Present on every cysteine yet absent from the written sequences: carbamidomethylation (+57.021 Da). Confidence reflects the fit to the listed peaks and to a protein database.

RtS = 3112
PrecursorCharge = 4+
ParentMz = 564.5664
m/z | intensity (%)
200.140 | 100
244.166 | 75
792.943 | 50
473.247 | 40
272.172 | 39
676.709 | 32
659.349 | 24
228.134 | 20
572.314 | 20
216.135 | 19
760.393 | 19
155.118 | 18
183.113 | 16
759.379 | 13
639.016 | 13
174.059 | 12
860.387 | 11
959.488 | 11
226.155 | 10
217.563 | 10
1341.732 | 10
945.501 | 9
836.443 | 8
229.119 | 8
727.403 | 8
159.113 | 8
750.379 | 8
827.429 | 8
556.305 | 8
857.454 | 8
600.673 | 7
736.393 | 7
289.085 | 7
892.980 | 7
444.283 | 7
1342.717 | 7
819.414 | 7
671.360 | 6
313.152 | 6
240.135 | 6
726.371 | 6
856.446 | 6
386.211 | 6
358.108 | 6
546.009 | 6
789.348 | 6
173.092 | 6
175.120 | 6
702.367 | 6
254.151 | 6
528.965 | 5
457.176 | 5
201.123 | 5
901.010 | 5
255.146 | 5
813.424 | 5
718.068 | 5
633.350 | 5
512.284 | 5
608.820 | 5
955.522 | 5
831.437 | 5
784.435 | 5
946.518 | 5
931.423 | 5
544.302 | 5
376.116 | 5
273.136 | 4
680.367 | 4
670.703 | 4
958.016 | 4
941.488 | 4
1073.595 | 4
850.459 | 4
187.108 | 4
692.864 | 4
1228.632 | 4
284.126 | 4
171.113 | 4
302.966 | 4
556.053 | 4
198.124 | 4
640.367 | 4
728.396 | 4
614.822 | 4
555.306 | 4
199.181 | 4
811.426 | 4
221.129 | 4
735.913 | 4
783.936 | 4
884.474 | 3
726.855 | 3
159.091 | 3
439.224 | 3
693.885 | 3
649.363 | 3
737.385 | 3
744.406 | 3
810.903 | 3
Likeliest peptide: NILDSKPTANKKCDLISIPK (prob. 99%)
PTMs: only the fixed ones | Calculated mass: 2254.2355 Da | Error: +0.4 ppm | Cleavages seen: 10 of 19 | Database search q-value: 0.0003 | From protein: Coronin-1C (CORO1C, Q9ULV4)
Peak identities:
  200.140 a_2
  226.155 y_2-H2O
  228.134 b_2
  244.166 y_2
  439.224 b_4-NH3
  444.283 y_4
  512.284 int. PTANK
  528.965 y_14+++
  600.673 y_16+++
  639.016 y_17+++
  649.363 y_11-H2O++
  671.360 b_6
  676.709 y_18+++
  693.885 y_12++
  735.913 y_13-NH3++
  744.406 y_13++
  783.936 y_14-H2O++
  784.435 y_14-NH3++
  792.943 y_14++
  941.488 b_17-NH3++
  945.501 y_8
  958.016 y_17++
  1073.595 y_9

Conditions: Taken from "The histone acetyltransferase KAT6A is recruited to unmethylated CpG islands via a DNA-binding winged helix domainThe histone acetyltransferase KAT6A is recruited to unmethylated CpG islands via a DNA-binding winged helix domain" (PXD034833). The material is from Homo sapiens. Recorded for this sample: strain: HEK293; material: cells; extract: FLAG immunoprecipitation. The sample was digested using trypsin. Instrument: Q Exactive HF, HCD.